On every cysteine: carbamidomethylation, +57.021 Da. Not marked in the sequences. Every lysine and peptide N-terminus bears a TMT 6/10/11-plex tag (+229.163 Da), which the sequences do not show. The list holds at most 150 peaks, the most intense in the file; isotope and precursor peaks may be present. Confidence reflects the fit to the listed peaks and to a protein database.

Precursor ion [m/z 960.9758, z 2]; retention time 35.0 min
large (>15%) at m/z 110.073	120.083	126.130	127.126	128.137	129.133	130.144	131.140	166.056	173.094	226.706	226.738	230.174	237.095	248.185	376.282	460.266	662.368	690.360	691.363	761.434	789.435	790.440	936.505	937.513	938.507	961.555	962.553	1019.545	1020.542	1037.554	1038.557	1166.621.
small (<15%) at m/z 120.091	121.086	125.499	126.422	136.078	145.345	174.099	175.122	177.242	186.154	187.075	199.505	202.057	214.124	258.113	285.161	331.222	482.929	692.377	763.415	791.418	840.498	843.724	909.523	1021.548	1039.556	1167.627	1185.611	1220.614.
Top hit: TETEVFTFTGEGGVAM[Oxidation]
Probability: 99%
Next best: -
Formula: C81[13C]4H130N17[15N]O30S | Calculated monoisotopic mass: 1919.9026 Da | Error: +17.9 ppm | Intensity explained: 71% | Bond coverage: 8 of 15 | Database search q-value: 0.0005 | From protein: Cytosolic isocitrate dehydrogenase [NADP] (CICDH, Q9SRZ6) | Residues: 165-180 | Stretches of unproven order: T3-E4, F8-V14
Annotated peaks: immonium F (120.083) | immonium F iso1 (121.086) | tag reporter (126.130) | tag reporter (127.126) | tag reporter (128.137) | tag reporter (129.133) | tag reporter (130.144) | tag reporter (131.140) | y1 (166.056) | y2-CH4SO (173.094) | y2-CH4SO iso1 (174.099) | internal-GE (187.075) | internal-GGV (214.124) | cleaved tag (230.174) | y2 (237.095) | internal-GGVA (285.161) | b1 (331.222) | b2 (460.266) | a4 (662.368) | b4 (690.360) | b4 iso1 (691.363) | b4 iso2 (692.377) | a5 (761.434) | b5 (789.435) | b5 iso1 (790.440) | b6 (936.505) | b6 iso1 (937.513) | b6 iso2 (938.507) | b7-H2O (1019.545) | b7 (1037.554) | b8-H2O (1166.621) | b8-H2O iso1 (1167.627)

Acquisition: Sampled organism(s): Arabidopsis thaliana. The sample: material: whole seedlings. The proteins were cleaved with trypsin. Acquired on Q Exactive with HCD.